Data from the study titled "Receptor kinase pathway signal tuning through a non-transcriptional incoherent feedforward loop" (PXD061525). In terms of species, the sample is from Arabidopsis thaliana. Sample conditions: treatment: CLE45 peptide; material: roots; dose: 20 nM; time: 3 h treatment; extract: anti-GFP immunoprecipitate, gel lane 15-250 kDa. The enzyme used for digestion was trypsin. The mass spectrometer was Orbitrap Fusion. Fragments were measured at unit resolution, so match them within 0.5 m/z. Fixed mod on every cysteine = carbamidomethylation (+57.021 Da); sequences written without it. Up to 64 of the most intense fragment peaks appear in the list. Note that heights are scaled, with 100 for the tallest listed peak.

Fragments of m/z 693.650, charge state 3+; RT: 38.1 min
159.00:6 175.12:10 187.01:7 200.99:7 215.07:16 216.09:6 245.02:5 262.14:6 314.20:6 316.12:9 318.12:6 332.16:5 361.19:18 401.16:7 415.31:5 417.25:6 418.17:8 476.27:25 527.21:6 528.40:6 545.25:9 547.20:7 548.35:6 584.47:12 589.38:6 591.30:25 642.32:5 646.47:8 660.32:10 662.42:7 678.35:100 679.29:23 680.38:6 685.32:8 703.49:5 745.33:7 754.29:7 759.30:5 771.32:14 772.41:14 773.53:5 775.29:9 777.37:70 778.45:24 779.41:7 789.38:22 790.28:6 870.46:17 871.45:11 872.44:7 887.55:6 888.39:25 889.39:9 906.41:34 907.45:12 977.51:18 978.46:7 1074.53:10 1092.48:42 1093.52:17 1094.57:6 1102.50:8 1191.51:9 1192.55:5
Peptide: EITNSDEVVDAEVSDDVSR, firm, 99%
Mods: none
Chemical formula: C83H135N23O39
Calculated mass: 2077.9288 Da
Cleavages seen: 14 of 18
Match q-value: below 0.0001
Residues the ladder does not order: E1-S5
Fragment annotation: 175.12 is y1, 215.07 is a2, 262.14 is y2, 316.12 is a3, 361.19 is y3, 476.27 is y4, 527.21 is b5-H2O, 545.25 is b5, 591.30 is y5, 642.32 is b6-H2O, 660.32 is b6, 678.35 is y6, 679.29 is y6 13C, 771.32 is b7-H2O, 777.37 is y7, 778.45 is y7 13C, 789.38 is b7, 790.28 is b7 13C, 870.46 is b8-H2O, 871.45 is b8-H2O 13C, 888.39 is b8, 906.41 is y8, 907.45 is y8 13C, 977.51 is y9, 978.46 is y9 13C, 1074.53 is y10-H2O or a10, 1092.48 is y10, 1093.52 is y10 13C, 1102.50 is b10, 1191.51 is y11, 1192.55 is y11 13C